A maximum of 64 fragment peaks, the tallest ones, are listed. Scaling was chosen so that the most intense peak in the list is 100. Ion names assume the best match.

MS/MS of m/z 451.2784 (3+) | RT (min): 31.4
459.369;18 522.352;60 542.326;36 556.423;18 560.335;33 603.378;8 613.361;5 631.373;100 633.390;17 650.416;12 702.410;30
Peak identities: 522.35 = y2, 542.33 = b3-18, 560.34 = b3, 603.38 = a4, 613.36 = b4-18, 631.37 = b4, 633.39 = y3-17, 650.42 = y3, 702.41 = b5
Candidate sequences:
1. [TMTpro]-GPTAAQAK[TMTpro] [98%]
Mods: a TMTpro tag on the N-terminus and a TMTpro tag on K8
Formula: C47[13C]14H104N12[15N]4O17
Neutral mass: 1350.813 Da
Order not shown by the fragments: G1-T3, A7-K8

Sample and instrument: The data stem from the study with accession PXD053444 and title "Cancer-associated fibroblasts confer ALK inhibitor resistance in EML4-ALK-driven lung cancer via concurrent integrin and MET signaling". Sample: Homo sapiens. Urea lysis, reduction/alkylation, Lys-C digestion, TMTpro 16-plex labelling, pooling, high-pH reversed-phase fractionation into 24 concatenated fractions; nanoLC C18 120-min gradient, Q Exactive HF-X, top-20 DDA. Conditions of this sample: run type: fraction series; extract: whole proteome (no phospho-enrichment); tmt channels: vehicle (DMSO) or ALK inhibitor (AL1), monoculture or coculture with fibroblasts, 4 replicates each; fraction: 15.